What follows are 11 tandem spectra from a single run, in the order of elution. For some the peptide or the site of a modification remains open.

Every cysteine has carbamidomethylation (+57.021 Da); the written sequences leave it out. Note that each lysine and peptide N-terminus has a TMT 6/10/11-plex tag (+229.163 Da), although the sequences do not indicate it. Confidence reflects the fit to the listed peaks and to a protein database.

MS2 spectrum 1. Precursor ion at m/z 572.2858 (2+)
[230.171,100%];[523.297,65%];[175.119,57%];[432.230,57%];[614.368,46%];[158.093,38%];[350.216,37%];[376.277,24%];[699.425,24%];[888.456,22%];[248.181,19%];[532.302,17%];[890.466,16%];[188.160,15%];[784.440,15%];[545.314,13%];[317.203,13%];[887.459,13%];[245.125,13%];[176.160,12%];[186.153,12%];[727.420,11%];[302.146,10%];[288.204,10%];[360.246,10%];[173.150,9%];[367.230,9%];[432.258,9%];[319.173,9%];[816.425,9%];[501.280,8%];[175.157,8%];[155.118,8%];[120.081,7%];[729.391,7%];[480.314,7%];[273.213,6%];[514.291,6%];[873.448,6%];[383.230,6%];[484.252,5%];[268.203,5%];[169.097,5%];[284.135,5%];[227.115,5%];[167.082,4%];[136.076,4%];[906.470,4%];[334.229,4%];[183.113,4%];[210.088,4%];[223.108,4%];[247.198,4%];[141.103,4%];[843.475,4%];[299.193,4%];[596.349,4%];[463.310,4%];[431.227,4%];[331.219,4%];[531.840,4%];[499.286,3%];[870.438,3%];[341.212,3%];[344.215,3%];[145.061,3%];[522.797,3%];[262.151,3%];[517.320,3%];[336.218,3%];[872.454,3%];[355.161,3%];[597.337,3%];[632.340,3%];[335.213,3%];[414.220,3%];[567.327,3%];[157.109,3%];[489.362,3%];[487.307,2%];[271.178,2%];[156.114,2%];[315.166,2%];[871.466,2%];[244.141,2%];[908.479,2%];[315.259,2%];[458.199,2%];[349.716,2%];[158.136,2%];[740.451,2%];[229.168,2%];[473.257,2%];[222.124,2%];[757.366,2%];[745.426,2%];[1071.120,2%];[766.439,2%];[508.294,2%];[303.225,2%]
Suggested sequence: SDLS(ph)LGSR
Chance of being right: 99%
Alternatives: -
Formula: C41[13C]4H80N12[15N]O19P
Fragment assignments:
157.109 y1-H2O
158.093 y1-NH3
175.119 y1
230.171 tag ion
244.141 y2-H2O
245.125 y2-NH3
262.151 y2
302.146 y3-NH3
317.203 b1
319.173 y3
414.220 b2-H2O
432.230 b2
432.258 y4
501.280 y5-H3PO4
517.320 a3
523.297 prec-H3PO4^2+
545.314 b3
614.368 y6-H3PO4
727.420 b5-H3PO4
729.391 y7-H3PO4
784.440 b6-H3PO4

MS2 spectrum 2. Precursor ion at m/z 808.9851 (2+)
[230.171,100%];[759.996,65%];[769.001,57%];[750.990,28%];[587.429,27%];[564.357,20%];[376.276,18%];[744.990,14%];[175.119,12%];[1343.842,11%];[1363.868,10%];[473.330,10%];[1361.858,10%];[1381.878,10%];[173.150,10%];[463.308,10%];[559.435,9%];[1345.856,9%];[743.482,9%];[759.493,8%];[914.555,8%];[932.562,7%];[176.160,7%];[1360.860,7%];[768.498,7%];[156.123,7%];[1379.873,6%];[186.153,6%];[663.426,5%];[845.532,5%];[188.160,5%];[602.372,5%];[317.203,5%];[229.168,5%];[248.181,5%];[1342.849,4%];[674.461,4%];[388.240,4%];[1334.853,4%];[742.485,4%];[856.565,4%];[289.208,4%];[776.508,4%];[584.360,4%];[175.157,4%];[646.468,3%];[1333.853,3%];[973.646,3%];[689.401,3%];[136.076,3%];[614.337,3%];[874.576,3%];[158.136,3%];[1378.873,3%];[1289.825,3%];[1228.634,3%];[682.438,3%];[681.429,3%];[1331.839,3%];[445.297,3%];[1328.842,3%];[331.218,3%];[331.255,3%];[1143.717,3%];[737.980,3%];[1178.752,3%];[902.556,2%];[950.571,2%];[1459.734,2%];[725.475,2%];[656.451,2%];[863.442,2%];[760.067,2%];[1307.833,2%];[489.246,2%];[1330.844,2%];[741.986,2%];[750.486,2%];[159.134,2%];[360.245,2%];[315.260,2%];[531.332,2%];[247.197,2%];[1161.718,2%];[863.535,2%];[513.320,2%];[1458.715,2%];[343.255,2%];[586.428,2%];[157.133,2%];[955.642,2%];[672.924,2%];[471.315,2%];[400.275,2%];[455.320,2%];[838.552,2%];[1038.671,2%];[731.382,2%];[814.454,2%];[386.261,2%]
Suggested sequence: KSS(ph)LVTSK
Chance of being right: 95%
Alternatives: KS(ph)SLVTSK (5%)
These differ only in where the modification sits.
Formula: C60[13C]12H129N13[15N]3O22P
Fragment assignments (top candidate):
230.171 tag ion
376.276 y1
445.297 y2-H2O
463.308 y2
559.435 a1
564.357 y3
587.429 b1
646.468 a2
656.451 b2-H2O
663.426 y4
674.461 b2
743.482 b3-H3PO4
759.996 prec-H3PO4^2+
776.508 y5
845.532 y6-H3PO4
856.565 b4-H3PO4
932.562 y7-H3PO4
955.642 b5-H3PO4
1143.717 b7-H3PO4

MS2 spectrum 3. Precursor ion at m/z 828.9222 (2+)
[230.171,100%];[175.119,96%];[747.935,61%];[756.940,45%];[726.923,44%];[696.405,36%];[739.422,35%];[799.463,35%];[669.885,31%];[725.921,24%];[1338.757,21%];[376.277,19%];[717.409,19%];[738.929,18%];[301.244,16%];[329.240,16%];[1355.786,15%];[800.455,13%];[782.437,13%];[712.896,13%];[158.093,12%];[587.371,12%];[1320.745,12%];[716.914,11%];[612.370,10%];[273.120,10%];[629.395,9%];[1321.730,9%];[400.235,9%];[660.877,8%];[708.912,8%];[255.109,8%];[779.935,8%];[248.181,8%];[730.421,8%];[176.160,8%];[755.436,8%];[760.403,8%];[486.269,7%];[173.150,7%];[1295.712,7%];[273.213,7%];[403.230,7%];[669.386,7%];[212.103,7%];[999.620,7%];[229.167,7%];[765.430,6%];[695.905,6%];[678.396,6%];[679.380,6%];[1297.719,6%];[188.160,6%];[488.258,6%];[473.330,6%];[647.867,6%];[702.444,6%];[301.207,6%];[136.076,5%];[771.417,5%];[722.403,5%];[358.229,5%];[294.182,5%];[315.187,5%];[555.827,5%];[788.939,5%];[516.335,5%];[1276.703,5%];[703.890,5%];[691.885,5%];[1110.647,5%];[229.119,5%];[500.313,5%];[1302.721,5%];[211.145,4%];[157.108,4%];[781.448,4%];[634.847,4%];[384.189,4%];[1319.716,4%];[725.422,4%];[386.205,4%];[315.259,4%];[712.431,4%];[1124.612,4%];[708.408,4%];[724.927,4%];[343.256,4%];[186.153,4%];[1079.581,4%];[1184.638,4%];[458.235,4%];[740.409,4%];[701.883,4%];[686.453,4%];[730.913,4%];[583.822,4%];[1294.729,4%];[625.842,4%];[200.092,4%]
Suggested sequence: VSGRTS(ph)PLM(ox)LDR
Chance of being right: 70%
Alternatives: VSGRT(ph)SPLM(ox)LDR (15%)
These differ only in where the modification sits.
Fragment assignments (top candidate):
157.108 y1-H2O
158.093 y1-NH3
175.119 y1
230.171 tag ion
273.120 y2-NH3
301.244 a1
329.240 b1
386.205 y3-NH3
400.235 b6-H3PO4^2+
403.230 y3
486.269 y4-CH4SO
612.370 b4-NH3
629.395 b4
696.405 y6-CH4SO
712.431 b5-H2O
760.403 y6
779.935 prec-H3PO4^2+
799.463 b6-H3PO4

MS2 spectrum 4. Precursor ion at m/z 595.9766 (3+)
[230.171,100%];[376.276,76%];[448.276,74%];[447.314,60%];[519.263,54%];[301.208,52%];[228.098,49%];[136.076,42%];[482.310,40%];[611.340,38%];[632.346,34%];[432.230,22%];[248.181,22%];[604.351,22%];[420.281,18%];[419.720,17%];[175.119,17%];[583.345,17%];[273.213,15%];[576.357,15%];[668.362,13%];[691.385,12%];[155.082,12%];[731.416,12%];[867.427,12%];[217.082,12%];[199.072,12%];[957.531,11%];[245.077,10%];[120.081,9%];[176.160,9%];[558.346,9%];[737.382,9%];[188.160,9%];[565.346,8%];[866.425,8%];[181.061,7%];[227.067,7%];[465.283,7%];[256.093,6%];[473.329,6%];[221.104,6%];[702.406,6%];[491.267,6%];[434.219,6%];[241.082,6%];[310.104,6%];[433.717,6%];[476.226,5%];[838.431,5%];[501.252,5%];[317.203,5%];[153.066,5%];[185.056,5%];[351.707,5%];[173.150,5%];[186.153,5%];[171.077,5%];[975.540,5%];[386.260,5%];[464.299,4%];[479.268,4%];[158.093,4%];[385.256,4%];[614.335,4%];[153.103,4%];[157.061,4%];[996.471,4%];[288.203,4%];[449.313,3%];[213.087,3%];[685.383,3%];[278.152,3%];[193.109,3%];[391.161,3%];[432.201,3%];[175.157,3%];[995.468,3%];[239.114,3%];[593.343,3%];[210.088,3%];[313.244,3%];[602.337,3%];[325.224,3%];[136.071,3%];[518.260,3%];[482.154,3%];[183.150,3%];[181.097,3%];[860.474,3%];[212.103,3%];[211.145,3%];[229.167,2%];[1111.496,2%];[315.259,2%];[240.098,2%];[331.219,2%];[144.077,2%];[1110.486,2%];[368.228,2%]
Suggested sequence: SDSLVPGTHT(ph)PPIR
Chance of being right: 98%
Alternatives: -
Formula: C72[13C]4H126N20[15N]O26P
Fragment assignments:
158.093 y1-NH3
175.119 y1
230.171 tag ion
288.203 y2
317.203 b1
351.707 y6-H3PO4^2+
368.228 y3-NH3
385.256 y3
432.230 b2
464.299 y4-H2O
465.283 y4-NH3
479.268 y9-H3PO4^2+
482.310 y4
491.267 a3
501.252 b3-H2O
519.263 b3
565.346 y5-H3PO4
604.351 a4
614.335 b4-H2O
632.346 b4
702.406 y6-H3PO4
731.416 b5
860.474 y8-H3PO4
957.531 y9-H3PO4

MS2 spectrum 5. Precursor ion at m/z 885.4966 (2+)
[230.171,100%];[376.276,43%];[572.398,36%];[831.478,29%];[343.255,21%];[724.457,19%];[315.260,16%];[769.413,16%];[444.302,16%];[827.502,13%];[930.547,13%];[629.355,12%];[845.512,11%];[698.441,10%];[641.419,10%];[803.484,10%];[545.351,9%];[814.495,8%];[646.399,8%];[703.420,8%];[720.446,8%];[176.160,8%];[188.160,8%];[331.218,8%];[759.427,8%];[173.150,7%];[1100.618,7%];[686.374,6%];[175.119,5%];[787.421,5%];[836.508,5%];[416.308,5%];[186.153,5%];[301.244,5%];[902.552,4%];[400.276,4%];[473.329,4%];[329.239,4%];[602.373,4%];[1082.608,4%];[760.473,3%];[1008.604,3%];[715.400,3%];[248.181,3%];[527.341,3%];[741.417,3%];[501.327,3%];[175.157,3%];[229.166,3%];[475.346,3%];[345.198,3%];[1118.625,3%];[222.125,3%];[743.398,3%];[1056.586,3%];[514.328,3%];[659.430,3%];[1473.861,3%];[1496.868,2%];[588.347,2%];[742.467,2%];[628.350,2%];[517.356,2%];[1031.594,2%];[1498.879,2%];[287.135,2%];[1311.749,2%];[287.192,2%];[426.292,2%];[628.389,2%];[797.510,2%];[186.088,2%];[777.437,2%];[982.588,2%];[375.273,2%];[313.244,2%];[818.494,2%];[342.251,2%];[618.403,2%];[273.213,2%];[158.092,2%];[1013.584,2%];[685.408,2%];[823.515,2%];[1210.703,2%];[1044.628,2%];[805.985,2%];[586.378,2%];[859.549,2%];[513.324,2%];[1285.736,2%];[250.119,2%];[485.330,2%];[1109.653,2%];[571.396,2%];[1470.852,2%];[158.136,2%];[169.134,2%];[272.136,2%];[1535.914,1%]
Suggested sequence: LTTTGQVTS(ph)PVK
Chance of being right: 95%
Alternatives: -
Formula: C69[13C]8H135N16[15N]2O26P
Fragment assignments:
230.171 tag ion
287.135 internal-TGQ
315.260 a1
343.255 b1
376.276 y1
416.308 a2
426.292 b2-H2O
444.302 b2
475.346 y2
517.356 a3
527.341 b3-H2O
545.351 b3
572.398 y3
618.403 a4
628.389 b4-H2O
641.419 y4-H3PO4
646.399 b4
685.408 b5-H2O
703.420 b5
742.467 y5-H3PO4
803.484 a6
831.478 b6
836.508 prec-H3PO4^2+
902.552 a7
930.547 b7
1013.584 b8-H2O
1031.594 b8
1100.618 b9-H3PO4

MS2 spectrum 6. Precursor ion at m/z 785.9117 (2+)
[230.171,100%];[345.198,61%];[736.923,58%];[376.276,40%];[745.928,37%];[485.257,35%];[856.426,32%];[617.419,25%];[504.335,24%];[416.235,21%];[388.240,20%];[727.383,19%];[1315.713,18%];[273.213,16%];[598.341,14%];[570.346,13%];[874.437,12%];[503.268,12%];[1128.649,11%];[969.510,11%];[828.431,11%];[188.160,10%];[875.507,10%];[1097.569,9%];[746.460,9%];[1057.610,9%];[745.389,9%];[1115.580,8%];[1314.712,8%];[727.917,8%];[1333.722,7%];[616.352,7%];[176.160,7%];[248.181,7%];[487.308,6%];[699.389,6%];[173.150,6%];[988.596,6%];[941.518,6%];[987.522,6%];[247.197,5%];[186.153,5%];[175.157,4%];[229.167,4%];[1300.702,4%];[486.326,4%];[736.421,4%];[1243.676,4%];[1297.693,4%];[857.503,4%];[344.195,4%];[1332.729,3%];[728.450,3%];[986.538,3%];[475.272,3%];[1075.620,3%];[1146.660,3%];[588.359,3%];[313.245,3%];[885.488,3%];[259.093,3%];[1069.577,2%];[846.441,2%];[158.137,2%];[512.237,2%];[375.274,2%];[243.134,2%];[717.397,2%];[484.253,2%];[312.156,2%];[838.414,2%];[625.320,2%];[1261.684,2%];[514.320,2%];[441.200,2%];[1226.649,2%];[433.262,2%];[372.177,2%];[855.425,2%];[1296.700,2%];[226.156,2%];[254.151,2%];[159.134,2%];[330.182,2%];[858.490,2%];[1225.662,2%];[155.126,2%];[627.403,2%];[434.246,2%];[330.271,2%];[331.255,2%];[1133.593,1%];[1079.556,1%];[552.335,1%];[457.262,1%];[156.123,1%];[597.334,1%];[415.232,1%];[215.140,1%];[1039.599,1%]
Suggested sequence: DAS(ph)LEELQK
Chance of being right: 99%
Alternatives: -
Formula: C59[13C]8H114N13[15N]2O25P
Fragment assignments:
215.140 internal-LE-CO
230.171 tag ion
243.134 internal-LE
259.093 internal-EE
345.198 b1
372.177 internal-LEE
376.276 y1
388.240 a2
416.235 b2
485.257 b3-H3PO4
486.326 y2-H2O
487.308 y2-NH3
504.335 y2
598.341 b4-H3PO4
617.419 y3
727.383 b5-H3PO4
728.450 y4-H2O
736.923 prec-H3PO4^2+
746.460 y4
856.426 b6-H3PO4
857.503 y5-H2O
875.507 y5
969.510 b7-H3PO4
988.596 y6
1057.610 y7-H3PO4
1097.569 b8-H3PO4
1128.649 y8-H3PO4

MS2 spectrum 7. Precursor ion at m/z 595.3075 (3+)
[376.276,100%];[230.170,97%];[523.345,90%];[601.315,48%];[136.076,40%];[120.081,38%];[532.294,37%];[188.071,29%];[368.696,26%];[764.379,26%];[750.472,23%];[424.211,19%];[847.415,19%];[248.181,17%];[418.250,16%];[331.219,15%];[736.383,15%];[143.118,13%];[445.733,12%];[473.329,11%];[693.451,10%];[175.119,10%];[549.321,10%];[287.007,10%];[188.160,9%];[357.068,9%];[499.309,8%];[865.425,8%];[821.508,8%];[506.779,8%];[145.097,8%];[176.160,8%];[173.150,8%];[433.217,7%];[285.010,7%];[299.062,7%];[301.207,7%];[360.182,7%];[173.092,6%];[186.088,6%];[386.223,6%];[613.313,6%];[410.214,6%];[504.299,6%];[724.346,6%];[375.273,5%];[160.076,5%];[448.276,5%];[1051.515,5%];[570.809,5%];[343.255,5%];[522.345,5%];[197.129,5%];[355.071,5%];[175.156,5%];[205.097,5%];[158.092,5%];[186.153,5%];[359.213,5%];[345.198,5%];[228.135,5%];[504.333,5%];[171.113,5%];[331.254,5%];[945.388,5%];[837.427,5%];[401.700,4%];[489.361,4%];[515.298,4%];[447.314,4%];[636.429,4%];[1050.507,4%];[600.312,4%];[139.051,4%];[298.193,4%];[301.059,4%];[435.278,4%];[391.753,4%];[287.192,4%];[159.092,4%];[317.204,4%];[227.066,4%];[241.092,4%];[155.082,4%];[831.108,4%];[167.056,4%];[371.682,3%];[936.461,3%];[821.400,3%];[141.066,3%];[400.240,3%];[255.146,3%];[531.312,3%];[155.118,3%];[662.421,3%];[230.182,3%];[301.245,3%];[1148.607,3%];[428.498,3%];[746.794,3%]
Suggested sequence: TSNS(ph)YTAGGLFK
Chance of being right: 98%
Alternatives: -
Formula: C71[13C]8H125N16[15N]2O26P
Fragment assignments:
120.081 imm. F
136.076 imm. Y
143.118 internal-GL-CO
145.097 internal-TA-CO
155.082 internal-TA-H2O
171.113 internal-GL
173.092 internal-TA
186.088 internal-AGG
228.135 internal-GGL
230.170 tag ion
331.219 b1
376.276 y1
400.240 b2-H2O
418.250 b2
504.299 a3
523.345 y2
532.294 b3
601.315 b4-H3PO4
636.429 y3
693.451 y4
750.472 y5
764.379 b5-H3PO4
821.508 y6
865.425 b6-H3PO4
936.461 b7-H3PO4
945.388 b6-H2O
1050.507 b9-H3PO4
1051.515 b9-H3PO4 isotope

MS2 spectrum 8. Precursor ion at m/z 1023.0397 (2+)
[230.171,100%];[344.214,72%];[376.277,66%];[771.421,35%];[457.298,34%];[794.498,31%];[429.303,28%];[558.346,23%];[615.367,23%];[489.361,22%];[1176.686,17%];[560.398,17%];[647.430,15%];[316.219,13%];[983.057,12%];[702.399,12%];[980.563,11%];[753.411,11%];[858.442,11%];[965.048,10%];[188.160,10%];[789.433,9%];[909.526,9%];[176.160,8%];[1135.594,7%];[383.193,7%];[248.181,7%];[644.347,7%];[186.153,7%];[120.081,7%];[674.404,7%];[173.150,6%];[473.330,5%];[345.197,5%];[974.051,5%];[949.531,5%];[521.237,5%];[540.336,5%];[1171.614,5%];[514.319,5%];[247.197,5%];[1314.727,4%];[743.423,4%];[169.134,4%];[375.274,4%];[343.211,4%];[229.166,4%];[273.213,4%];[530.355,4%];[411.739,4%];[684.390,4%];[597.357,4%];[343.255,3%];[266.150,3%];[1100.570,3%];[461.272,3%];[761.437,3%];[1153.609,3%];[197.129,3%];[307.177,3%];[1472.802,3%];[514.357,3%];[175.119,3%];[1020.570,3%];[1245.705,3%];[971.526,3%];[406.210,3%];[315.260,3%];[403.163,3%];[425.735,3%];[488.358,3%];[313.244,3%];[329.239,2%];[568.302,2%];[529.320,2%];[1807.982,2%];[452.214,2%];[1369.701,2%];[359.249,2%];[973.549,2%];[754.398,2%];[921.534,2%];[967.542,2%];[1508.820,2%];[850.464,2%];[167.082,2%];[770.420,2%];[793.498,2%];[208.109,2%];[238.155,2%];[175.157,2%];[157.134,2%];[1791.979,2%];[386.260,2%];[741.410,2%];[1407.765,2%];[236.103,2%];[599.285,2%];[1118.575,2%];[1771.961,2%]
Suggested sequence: NITGSS(ph)PVADFSAIK
Chance of being right: 99%
Alternatives: -
Formula: C82[13C]8H148N19[15N]2O30P
Fragment assignments:
120.081 imm. F
169.134 internal-PV-CO
197.129 internal-PV
230.171 tag ion
316.219 a1
344.214 b1
359.249 y1-NH3
376.277 y1
383.193 internal-PVAD
429.303 a2
457.298 b2
489.361 y2
530.355 a3
540.336 b3-H2O
558.346 b3
560.398 y3
597.357 b4-H2O
615.367 b4
647.430 y4
674.404 a5
684.390 b5-H2O
702.399 b5
771.421 b6-H3PO4
794.498 y5
909.526 y6
967.542 b8-H3PO4
974.051 prec-H3PO4^2+
980.563 y7
1153.609 b10-H3PO4
1176.686 y9
1245.705 y10-H3PO4

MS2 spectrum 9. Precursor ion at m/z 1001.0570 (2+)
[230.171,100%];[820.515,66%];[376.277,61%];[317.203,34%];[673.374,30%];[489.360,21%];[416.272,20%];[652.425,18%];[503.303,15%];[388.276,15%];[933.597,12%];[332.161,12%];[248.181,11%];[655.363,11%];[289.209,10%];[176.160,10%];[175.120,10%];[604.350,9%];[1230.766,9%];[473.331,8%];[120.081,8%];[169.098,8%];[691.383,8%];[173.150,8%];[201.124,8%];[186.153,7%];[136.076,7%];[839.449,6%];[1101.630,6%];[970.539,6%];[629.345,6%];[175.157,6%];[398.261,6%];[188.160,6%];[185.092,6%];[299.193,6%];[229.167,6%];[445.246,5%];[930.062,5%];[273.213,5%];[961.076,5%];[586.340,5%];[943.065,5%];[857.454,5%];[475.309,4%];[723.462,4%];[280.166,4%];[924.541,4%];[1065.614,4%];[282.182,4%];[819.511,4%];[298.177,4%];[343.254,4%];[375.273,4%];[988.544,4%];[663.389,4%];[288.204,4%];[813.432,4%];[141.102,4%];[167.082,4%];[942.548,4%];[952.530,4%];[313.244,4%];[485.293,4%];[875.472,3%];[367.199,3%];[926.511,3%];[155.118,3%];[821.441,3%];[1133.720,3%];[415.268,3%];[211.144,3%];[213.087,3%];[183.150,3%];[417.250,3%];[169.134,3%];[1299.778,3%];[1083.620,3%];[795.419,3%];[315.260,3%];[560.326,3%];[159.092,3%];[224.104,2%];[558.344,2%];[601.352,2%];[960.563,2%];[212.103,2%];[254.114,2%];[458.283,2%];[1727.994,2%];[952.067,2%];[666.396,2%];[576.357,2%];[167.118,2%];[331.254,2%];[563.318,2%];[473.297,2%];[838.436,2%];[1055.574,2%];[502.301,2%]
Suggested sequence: SVSTS(ph)PSILPAYLK
Chance of being right: 95%
Alternatives: -
Formula: C83[13C]8H152N17[15N]2O28P
Fragment assignments:
136.076 imm. Y
141.102 internal-PA-CO
167.082 internal-PS-H2O
169.098 internal-PA
183.150 internal-LP-CO
185.092 internal-PS
201.124 internal-SI
211.144 internal-LP
230.171 tag ion
280.166 internal-PSI-H2O
282.182 internal-LPA
289.209 a1
298.177 internal-PSI
317.203 b1
332.161 internal-PAY
376.277 y1
388.276 a2
398.261 b2-H2O
416.272 b2
445.246 internal-LPAY
475.309 a3
485.293 b3-H2O
489.360 y2
503.303 b3
576.357 a4
586.340 b4-H2O
604.350 b4
652.425 y3
673.374 b5-H3PO4
723.462 y4
820.515 y5
857.454 b7-H3PO4
933.597 y6
952.067 prec-H3PO4^2+
970.539 b8-H3PO4
1083.620 b9-H3PO4
1133.720 y8
1230.766 y9
1299.778 y10-H3PO4

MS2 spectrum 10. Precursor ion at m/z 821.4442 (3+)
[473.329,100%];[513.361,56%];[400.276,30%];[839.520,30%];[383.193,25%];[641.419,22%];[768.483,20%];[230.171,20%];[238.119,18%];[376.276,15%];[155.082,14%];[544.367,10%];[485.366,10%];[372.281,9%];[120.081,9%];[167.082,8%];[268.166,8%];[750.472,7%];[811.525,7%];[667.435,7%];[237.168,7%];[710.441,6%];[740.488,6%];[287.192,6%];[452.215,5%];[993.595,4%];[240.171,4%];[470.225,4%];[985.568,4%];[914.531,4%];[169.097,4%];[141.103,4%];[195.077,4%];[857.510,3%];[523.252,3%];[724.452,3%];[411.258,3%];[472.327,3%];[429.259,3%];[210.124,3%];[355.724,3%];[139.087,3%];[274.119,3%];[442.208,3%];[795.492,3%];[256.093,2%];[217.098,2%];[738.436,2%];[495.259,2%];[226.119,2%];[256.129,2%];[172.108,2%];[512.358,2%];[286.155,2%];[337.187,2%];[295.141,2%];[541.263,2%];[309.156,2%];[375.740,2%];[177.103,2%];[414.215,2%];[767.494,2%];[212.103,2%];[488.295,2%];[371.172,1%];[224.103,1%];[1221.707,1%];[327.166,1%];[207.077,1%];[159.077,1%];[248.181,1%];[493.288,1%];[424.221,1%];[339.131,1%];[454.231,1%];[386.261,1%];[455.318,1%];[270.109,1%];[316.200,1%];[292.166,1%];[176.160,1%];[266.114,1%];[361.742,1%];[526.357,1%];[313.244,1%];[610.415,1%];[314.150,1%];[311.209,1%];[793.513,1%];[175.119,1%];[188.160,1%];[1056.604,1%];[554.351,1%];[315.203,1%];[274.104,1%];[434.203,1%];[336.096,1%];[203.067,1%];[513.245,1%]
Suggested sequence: GLLPGTAPGLDSAAGFS(ph)PAPK
Chance of being right: 99%
Alternatives: -
Formula: C103[13C]8H179N24[15N]2O34P
Fragment assignments:
120.081 imm. F
141.103 internal-AP-CO
155.082 internal-PG
159.077 internal-GT
169.097 internal-AP
203.067 internal-DS
226.119 internal-APG
230.171 tag ion
237.168 y2^2+
238.119 internal-PGT-H2O
256.093 internal-DSA-H2O
256.129 internal-PGT
268.166 internal-LPG
274.104 internal-DSA
287.192 b1
327.166 internal-PGTA
336.096 internal-S(ph)PA
355.724 y5-H3PO4^2+
372.281 a2
376.276 y1
383.193 internal-PGLD
400.276 b2
424.221 internal-PGTAP
429.259 y6-H3PO4^2+
455.318 y2-H2O
470.225 internal-PGLDS
473.329 y2
485.366 a3
493.288 y8-H3PO4^2+
513.361 b3
526.357 y3-H2O
541.263 internal-PGLDSA
544.367 y3
610.415 b4
641.419 y4
667.435 b5
710.441 y5-H3PO4
740.488 a6
750.472 b6-H2O
768.483 b6
811.525 a7
839.520 b7
857.510 y6-H3PO4
914.531 y7-H3PO4
985.568 y8-H3PO4
993.595 b9
1056.604 y9-H3PO4
1221.707 b11

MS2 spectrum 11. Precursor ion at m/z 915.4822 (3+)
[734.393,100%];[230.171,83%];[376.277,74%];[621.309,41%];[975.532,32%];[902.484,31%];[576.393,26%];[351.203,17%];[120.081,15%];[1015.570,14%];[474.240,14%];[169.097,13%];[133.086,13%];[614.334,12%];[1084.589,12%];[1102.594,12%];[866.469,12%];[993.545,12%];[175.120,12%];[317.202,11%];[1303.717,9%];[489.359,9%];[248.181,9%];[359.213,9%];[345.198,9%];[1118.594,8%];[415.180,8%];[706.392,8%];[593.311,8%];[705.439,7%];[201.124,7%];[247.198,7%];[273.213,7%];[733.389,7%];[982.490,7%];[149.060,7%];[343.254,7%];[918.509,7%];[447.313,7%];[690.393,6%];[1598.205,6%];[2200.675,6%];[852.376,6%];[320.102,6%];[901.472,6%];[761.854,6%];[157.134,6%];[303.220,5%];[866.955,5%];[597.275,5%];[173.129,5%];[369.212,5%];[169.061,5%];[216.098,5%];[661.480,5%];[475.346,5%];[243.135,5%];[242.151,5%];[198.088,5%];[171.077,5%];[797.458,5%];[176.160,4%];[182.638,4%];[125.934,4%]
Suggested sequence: DEFLPALSLQSGALGGS(ph)SESLK
Chance of being right: 45%
Alternatives: DEFLPALSLQSGALGGSS(ph)ESLK (45%); DEFLPALSLQS(ph)GALGGSSESLK (10%)
These differ only in where the modification sits.
Fragment assignments (top candidate):
120.081 imm. F
169.097 internal-PA
173.129 internal-LS-CO
198.088 internal-QS-H2O
201.124 internal-LS
216.098 internal-QS
230.171 tag ion
242.151 internal-LQ
317.202 a1
345.198 b1
369.212 internal-PALS
376.277 y1
474.240 b2
489.359 y2
576.393 y3
593.311 a3
621.309 b3
705.439 y4
734.393 b4
902.484 b6
918.509 y7-H3PO4
975.532 y8-H3PO4
1015.570 b7
1084.589 b8-H2O
1102.594 b8
1303.717 y12-H3PO4

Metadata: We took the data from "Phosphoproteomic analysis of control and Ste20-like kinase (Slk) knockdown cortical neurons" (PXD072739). The origin of the sample is Mus musculus. The sample: material: cultured cortical neurons; time: 14-15 days in vitro; medium: Basal Medium Eagle with B-27, FBS, glucose, L-glutamine; extract: phosphopeptide enrichment; mixed conditions: control vector (channels 126-128C) and Slk knockdown shRNA (channels 129N-131). The peptides result from digestion with trypsin. Instrument and fragmentation method: Q Exactive, HCD.